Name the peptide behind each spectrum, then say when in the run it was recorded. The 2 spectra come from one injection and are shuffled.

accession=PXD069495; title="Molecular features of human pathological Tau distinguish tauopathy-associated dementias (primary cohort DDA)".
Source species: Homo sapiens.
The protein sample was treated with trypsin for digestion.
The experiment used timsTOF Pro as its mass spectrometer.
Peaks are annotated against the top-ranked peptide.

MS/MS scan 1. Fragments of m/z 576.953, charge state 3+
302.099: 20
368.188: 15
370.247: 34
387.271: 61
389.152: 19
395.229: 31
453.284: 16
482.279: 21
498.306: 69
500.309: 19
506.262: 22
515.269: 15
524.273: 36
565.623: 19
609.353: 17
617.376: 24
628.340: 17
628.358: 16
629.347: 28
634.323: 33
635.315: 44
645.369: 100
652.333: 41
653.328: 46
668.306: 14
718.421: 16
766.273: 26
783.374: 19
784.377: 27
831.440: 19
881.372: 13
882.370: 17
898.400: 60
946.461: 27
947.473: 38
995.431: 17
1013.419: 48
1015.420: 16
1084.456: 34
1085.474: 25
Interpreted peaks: 395.229 -> y3 +FTK, 524.273 -> y4 +E, 652.333 -> y5 +Q, 783.374 -> y6 +M, 898.400 -> y7 +D, 1013.419 -> y8 +D, 1084.456 -> y9 +A, 370.247 -> b3 +KQI, 498.306 -> b4 +Q, 645.369 -> b5 +F, 831.440 -> b7 +AD, 946.461 -> b8 +D, 506.262 -> y4-H2O, 634.323 -> y5-H2O, 881.372 -> y7-NH3, 628.340 -> b5-NH3, 617.376 -> a5, 302.099 -> ADD internal, 389.152 -> MQE internal
Top candidate: KQIQFADDMQEFTK (99%)
RT: 53.2 min

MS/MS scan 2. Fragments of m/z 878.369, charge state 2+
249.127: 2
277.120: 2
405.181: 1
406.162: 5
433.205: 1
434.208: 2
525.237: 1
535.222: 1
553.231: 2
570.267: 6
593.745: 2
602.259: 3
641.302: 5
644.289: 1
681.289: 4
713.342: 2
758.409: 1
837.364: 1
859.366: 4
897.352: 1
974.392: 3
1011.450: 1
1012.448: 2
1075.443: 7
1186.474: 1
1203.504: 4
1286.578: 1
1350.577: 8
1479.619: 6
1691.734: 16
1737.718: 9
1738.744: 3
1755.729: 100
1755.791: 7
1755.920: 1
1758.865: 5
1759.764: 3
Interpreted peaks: 433.205 -> y3 +EER, 570.267 -> y4 +H, 641.302 -> y5 +A, 859.366 -> y7 +M(ox)A, 974.392 -> y8 +D, 1075.443 -> y9 +T, 1203.504 -> y10 +Q, 602.259 -> y10^2+, 1350.577 -> y11 +F, 1479.619 -> y12 +E, 277.120 -> b2 +FE, 406.162 -> b3 +E, 553.231 -> b4 +F, 681.289 -> b5 +Q, 897.352 -> b7 +TD, 1186.474 -> b10 +M(ox)AA, 1011.450 -> y9-CH4SO, 593.745 -> y10-NH3^2+, 1286.578 -> y11-CH4SO, 535.222 -> b4-H2O, 249.127 -> a2, 525.237 -> a4, 1755.729 -> parent, 405.181 -> EFQ internal
Top candidate: FEEFQTDM(ox)AAHEER (99%)
RT: 29.2 min